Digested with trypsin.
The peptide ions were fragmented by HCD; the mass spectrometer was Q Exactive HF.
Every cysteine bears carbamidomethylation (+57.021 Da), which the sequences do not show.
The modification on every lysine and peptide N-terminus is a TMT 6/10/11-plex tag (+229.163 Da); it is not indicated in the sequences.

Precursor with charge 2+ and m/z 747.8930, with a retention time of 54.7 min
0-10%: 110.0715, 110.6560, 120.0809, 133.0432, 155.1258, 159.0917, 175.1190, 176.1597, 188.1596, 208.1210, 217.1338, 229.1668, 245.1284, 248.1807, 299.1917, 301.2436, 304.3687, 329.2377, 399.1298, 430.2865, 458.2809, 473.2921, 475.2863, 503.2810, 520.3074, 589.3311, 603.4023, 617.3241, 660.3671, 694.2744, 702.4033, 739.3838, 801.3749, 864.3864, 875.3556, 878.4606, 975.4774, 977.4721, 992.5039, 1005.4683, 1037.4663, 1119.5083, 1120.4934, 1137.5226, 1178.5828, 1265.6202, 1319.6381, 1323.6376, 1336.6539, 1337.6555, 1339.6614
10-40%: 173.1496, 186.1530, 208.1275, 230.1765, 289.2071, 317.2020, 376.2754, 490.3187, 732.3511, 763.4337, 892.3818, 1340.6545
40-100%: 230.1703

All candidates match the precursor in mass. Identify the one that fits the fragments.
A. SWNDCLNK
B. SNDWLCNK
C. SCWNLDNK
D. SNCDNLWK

Option A, SWNDCLNK.

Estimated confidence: very high, 99%
What each peak is:
y1	376.2754
y2	490.3187
y3	603.4023
y4	763.4337
y5	878.4606
y6	992.5039
y7	1178.5828
b1	317.2020
b2	503.2810
b3	617.3241
b4	732.3511
b5	892.3818
b6	1005.4683
b7	1119.5083
y2-NH3	473.2921
y6-NH3	975.4774
b5-NH3	875.3556
a1	289.2071
a2	475.2863
a3	589.3311
a5	864.3864
a6	977.4721
p-NH3++	739.3838
immonium C(cam)	133.0432
immonium W	159.0917
intact tag	230.1703